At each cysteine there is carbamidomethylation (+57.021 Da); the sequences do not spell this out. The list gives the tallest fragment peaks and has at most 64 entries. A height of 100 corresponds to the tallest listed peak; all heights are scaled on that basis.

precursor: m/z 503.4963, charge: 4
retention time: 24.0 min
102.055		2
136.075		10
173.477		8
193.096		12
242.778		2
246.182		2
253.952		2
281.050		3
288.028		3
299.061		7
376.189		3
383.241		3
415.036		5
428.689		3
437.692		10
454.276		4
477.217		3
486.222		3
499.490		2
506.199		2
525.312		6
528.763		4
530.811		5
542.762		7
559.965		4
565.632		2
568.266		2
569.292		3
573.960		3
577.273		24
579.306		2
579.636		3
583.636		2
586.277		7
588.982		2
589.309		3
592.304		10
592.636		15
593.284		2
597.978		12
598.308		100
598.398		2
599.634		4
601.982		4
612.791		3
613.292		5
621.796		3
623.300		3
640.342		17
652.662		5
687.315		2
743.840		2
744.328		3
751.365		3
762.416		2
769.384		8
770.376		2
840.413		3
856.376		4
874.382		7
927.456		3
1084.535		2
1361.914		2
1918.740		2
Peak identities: 102.055 = E immonium | 246.182 = y2 | 376.189 = y7-H2O^2 | 383.241 = y3 | 428.689 = b9-H2O^2 | 437.692 = b9^2 | 454.276 = y4 | 477.217 = b10-H2O^2 | 486.222 = b10^2 | 525.312 = y5 | 542.762 = b11^2 | 569.292 = y11^2 | 577.273 = b12-H2O^2 | 586.277 = b12^2 | 612.791 = b13-H2O^2 | 613.292 = b13-NH3^2 | 621.796 = b13^2 | 640.342 = y6 | 743.840 = b15^2 | 751.365 = y7-H2O | 769.384 = y7 | 840.413 = y8 | 856.376 = b9-H2O | 874.382 = b9 | 927.456 = y9
Top candidate: (pyro)-QGTHSVHGSPLSAEDAAHVK [0.99]
Mods: cyclisation to pyroglutamate on the N-terminus | Chemical formula: C85H131N27O30 | Theoretical neutral mass: 2009.9555 Da | Precursor error: +0.3 ppm | Intensity explained: 34% | Cleavages seen: 10 of 19 | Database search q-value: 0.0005 | Protein: Transketolase (tkt1, B6K5F9) | Species: Schizosaccharomyces japonicus | Stretches of unproven order: Q1-S9, V19-K20

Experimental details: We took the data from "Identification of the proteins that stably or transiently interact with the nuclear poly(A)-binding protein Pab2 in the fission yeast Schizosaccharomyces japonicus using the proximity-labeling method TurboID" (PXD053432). Material from Schizosaccharomyces japonicus was analysed. The sample: material: vegetative cells; genotype: parental strain (untagged); treatment: no bait (parental control); extract: streptavidin enrichment of biotinylated proteins. Proteins were subjected to digestion with trypsin. The fragmentation method was HCD, and the measurements were made on Orbitrap Fusion.